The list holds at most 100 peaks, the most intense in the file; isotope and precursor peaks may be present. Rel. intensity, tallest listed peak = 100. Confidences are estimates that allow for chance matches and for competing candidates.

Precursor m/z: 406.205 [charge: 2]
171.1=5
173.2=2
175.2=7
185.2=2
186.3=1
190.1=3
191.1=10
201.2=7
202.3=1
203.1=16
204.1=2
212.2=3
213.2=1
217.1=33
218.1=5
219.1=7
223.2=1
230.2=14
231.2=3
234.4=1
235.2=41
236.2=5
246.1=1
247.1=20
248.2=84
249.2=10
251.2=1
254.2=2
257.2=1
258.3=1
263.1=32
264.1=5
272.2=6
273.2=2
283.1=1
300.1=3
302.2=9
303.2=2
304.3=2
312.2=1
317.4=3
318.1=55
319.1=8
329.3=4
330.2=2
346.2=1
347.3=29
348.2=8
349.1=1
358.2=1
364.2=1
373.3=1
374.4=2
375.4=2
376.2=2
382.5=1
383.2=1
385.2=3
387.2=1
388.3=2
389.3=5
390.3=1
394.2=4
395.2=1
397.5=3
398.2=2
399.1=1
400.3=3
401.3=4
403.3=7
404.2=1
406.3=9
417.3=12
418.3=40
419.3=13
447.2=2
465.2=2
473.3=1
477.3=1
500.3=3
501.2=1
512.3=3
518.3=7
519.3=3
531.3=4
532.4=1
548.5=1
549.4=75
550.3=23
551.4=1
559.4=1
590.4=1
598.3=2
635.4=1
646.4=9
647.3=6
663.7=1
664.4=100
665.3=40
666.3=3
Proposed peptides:
* FDMAVTK (secure)
Modified residues: none; Formula: C36H58N8O11S; Monoisotopic mass: 810.3946 Da; Bond coverage: 5 of 6; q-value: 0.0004; Observed mass: 810.395 Da; Order not shown by the fragments: T6-K7
Assignments: 248.2 [y2] | 347.3 [y3] | 418.3 [y4] | 549.4 [y5] | 664.4 [y6] | 263.1 [b2] | 394.2 [b3] | 465.2 [b4] | 230.2 [y2-H2O] | 329.3 [y3-H2O] | 400.3 [y4-H2O] | 401.3 [y4-NH3] | 531.3 [y5-H2O] | 646.4 [y6-H2O] | 376.2 [b3-H2O] | 235.2 [a2] | 395.2 [b3 13C] | 419.3 [y4 13C] | 532.4 [y5-H2O 13C] | 550.3 [y5 13C]

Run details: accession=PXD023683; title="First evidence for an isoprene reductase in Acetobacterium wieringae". The sample: organism: enrichment culture (Acetobacterium wieringae and Comamonas sp.); material: cells; medium: H2/bicarbonate minimal medium; treatment: no isoprene; time: 10 days. The protein sample was treated with trypsin for digestion. Acquired on Orbitrap Fusion Lumos with HCD. MS2 resolution: low (0.5 m/z tolerance).